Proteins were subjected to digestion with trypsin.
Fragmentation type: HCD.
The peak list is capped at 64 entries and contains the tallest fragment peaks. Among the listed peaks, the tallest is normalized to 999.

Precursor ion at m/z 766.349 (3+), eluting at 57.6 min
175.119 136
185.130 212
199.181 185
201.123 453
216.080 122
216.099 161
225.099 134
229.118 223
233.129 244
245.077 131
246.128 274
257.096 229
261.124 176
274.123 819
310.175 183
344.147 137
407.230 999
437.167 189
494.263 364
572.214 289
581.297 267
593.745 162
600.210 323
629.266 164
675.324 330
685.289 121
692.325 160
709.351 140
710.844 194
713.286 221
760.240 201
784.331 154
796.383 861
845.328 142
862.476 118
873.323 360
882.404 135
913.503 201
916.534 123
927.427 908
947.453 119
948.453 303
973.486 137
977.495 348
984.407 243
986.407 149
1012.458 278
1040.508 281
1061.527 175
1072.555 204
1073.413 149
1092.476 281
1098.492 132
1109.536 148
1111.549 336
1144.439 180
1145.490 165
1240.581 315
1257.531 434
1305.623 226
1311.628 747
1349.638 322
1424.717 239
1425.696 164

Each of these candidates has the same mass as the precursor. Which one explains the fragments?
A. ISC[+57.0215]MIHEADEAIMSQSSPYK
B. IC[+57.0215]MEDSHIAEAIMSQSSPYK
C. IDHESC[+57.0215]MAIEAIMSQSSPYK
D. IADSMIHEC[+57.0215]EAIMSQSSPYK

Candidate B. Matching b and y ions: 15 for A, 21 for B, 18 for C and 15 for D.

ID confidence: secure, 99%
Annotated peaks:
- internal-IA, 185.13
- internal-SQ, 216.10
- internal-SH, 225.10
- internal-PY-CO, 233.13
- internal-ED, 245.08
- a2, 246.13
- internal-PY, 261.12
- b2, 274.12
- y2, 310.18
- y3, 407.23
- b7++, 437.17
- y4, 494.26
- y5, 581.30
- b10++, 593.75
- b11++, 629.27
- y6-NH3, 692.33
- y6, 709.35
- y7, 796.38
- a7, 845.33
- b7, 873.32
- y8, 927.43
- b8, 986.41
- y18++, 1012.46
- y9, 1040.51
- y19++, 1092.48
- y10, 1111.55
- y11, 1240.58
- b11, 1257.53
- y12, 1311.63
- y13, 1424.72